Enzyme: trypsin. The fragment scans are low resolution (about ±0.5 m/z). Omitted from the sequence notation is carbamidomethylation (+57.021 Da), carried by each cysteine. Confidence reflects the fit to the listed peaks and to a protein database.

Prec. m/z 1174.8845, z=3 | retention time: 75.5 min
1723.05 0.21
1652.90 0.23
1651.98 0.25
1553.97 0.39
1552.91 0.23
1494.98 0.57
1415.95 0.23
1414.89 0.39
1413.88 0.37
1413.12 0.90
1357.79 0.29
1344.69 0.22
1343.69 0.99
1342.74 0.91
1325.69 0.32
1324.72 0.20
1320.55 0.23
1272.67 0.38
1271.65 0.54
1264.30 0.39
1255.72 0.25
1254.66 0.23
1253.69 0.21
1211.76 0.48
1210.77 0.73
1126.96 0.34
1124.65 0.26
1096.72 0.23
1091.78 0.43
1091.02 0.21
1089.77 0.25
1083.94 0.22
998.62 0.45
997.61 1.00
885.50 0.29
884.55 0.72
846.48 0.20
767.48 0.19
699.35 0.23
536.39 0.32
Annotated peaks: y4+ (536.39), y5+ (699.35), b8+ (846.48), y7+ (884.55), y7+ M+1 (885.50), y8+ (997.61), y8+ M+1 (998.62), b21++ (1083.94), y21++ (1091.02), y9+ (1096.72), b10+ (1124.65), y22++ (1126.96), y11+ (1210.77), y11+ M+1 (1211.76), b11-H2O+ (1253.69), b11-NH3+ or b25-H2O++ (1254.66), b11+ (1271.65), b11+ M+1 (1272.67), b26++ (1320.55), b12-H2O+ (1324.72), b12-NH3+ (1325.69), b12+ (1342.74), y12+ (1357.79), b28++ (1413.12), y13+ (1414.89), y13+ M+1 (1415.95), b14+ (1552.91), b15+ (1651.98), b15+ M+1 (1652.90), b16+ (1723.05)
Top hit: NPGDEGYIDYFAPIVADAEAGFGGVLNAYELM(+15.99)K
Confidence: 90%
Formula: C160H232N36O52S | Monoisotopic mass: 3521.6337 Da | Cleavages seen: 15 of 32 | Order taken from the database: N1-I8, D9-Y10, P13-I14, D17-A20, N27-A28, E30-K33